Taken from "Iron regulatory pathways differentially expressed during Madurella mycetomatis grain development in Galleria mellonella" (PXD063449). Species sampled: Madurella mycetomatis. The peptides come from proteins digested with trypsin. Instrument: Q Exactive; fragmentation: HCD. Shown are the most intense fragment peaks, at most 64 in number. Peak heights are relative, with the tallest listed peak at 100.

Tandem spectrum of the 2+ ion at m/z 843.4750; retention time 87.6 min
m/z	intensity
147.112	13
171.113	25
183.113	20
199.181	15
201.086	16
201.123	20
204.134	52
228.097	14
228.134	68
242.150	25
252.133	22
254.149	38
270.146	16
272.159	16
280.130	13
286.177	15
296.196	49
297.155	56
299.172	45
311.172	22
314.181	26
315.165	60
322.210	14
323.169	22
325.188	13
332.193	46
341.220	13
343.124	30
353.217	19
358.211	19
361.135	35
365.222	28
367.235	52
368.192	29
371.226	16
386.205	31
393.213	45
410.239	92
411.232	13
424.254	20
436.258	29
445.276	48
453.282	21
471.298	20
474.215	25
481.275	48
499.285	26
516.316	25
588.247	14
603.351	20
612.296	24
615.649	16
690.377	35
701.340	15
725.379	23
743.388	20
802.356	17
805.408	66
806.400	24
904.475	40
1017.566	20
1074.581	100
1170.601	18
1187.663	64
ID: GGLASLIGLVDSSALQGK
Est. probability: 0.99
Chemical formula: C73H128N20O25
Calculated mass: 1684.9359 Da
Share of listed intensity explained: 55%
Backbone bonds with an ion: 15 of 17
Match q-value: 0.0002
Protein: Hydroxymethylglutaryl-CoA synthase (MMYC01_206397, A0A175W068)
Position in protein: 350-367
Organism: Madurella mycetomatis
Residues the ladder does not order: G1-L3
Peak annotations: y1 (147.112) | int(GL) (171.113) | int(SL-H2O) (183.113) | int(SL) (201.123) | y2 (204.134) | b3 (228.134) | int(LQ) (242.150) | int(LAS-H2O) (254.149) | int(LAS) (272.159) | b4 (299.172) | y3-H2O (314.181) | y3-NH3 (315.165) | y3 (332.193) | a5 (358.211) | int(DSSA) (361.135) | b5-H2O (368.192) | b5 (386.205) | y4 (445.276) | b6-H2O (481.275) | b6 (499.285) | y5 (516.316) | y6 (603.351) | y7 (690.377) | y8 (805.408) | y9 (904.475) | y10 (1017.566) | y11 (1074.581) | y12 (1187.663)